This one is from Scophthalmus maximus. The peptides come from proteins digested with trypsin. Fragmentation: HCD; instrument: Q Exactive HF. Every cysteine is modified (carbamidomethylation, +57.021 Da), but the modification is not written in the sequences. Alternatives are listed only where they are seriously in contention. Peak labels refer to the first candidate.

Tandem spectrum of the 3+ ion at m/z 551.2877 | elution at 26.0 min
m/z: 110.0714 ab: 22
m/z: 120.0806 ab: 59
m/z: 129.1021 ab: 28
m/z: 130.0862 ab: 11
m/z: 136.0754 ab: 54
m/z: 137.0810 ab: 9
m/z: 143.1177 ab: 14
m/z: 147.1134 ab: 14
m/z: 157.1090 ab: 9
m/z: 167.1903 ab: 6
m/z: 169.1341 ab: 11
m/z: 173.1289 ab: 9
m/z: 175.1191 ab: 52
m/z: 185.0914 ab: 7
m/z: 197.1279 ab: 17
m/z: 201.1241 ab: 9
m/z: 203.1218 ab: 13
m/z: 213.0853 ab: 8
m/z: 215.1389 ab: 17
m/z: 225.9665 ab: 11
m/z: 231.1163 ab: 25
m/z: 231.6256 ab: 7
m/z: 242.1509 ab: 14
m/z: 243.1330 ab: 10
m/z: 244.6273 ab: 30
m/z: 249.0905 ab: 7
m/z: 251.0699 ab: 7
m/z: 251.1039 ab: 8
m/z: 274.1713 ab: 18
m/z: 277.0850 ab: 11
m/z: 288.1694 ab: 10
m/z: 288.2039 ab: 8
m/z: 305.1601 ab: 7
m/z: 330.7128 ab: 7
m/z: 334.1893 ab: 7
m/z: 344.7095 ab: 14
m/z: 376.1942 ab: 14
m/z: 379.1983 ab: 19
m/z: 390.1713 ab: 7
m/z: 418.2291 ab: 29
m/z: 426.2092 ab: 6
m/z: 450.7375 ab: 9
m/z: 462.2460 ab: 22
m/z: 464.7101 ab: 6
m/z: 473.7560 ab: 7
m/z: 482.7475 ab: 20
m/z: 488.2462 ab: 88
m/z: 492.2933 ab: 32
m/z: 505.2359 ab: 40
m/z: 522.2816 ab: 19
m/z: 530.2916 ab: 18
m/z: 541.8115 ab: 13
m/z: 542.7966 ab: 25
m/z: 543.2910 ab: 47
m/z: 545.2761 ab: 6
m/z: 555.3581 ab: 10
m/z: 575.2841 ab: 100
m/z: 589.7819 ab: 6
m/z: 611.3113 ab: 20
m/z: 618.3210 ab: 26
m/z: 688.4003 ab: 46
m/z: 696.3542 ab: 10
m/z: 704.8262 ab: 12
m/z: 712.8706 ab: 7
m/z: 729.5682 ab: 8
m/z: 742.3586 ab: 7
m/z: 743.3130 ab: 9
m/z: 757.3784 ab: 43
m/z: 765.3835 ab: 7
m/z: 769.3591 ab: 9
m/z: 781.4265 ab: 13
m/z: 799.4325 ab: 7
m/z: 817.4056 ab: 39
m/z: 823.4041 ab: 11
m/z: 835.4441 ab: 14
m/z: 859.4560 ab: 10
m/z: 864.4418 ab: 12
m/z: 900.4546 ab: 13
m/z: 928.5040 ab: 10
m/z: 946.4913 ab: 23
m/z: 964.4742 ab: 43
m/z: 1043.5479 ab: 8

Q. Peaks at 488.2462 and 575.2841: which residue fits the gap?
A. Spacing 87.0379 -> serine (S), residue mass 87.0320.

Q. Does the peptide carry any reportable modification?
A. Yes (oxidation on M7).

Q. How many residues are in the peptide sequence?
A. The peptide has 14 residues.

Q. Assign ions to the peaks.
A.
575.2841,y(5)
488.2462,y(4)
175.1191,y(1)
688.4003,b(6)
964.4742,b(8)
817.4056,y(7)
492.2933,internal-HQII
244.6273,y(4)(2+)
418.2291,b(7)(2+)
946.4913,b(8)-H2O
462.2460,b(4)
110.0714,H immonium
482.7475,b(8)(2+)
530.2916,b(9)-H2O(2+)
215.1389,internal-EL-CO
197.1279,b(2)
835.4441,b(7)
344.7095,b(6)(2+)
242.1509,internal-QI
277.0850,internal-M[Oxidation]E
169.1341,a(2)
288.1694,b(5)(2+)
243.1330,internal-EL
157.1090,y(1)-H2O
201.1241,internal-LS
173.1289,internal-LS-CO
334.1893,b(3)
390.1713,internal-IM[Oxidation]E
231.6256,b(4)(2+)
249.0905,internal-M[Oxidation]E-CO
185.0914,internal-SP
545.2761,parent-H2O(3+)

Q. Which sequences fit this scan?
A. {"PVHQIIM[Oxidation]ELSPSER": "99%"}

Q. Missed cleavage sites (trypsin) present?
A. No.